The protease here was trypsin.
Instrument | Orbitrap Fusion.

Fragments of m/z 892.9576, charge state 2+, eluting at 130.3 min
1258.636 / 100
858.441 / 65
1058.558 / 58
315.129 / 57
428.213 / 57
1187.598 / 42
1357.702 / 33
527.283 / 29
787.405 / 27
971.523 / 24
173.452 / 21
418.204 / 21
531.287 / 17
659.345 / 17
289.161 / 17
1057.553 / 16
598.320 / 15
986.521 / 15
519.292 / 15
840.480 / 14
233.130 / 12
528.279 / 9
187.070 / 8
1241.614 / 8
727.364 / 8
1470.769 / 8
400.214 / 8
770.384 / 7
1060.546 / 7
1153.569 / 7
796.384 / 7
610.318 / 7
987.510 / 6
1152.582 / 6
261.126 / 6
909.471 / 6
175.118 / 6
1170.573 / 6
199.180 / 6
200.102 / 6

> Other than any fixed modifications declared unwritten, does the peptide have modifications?
No modification to report.

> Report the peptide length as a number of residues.
Residues: 16.

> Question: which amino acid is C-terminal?
R, arginine.

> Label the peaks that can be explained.
1258.636 y11, 858.441 y7, 1058.558 y9, 315.129 b3, 428.213 b4, 1187.598 y10, 1357.702 y12, 527.283 b5, 787.405 y6, 971.523 y8, 418.204 y3, 531.287 y4, 659.345 y5, 289.161 y2, 598.320 b6, 187.070 b2, 1241.614 y11-NH3, 727.364 b7, 770.384 y6-NH3, 796.384 b8-H2O, 909.471 b9-H2O, 175.118 y1, 1170.573 y10-NH3, 200.102 AQ internal

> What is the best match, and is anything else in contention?
1. DAQLVAESIAQQLENR	99%

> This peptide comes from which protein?
Small ribosomal subunit protein uS3 (rpsC, C0CVI0, [Clostridium] asparagiforme), residues 111 to 126.

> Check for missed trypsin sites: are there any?
No missed sites.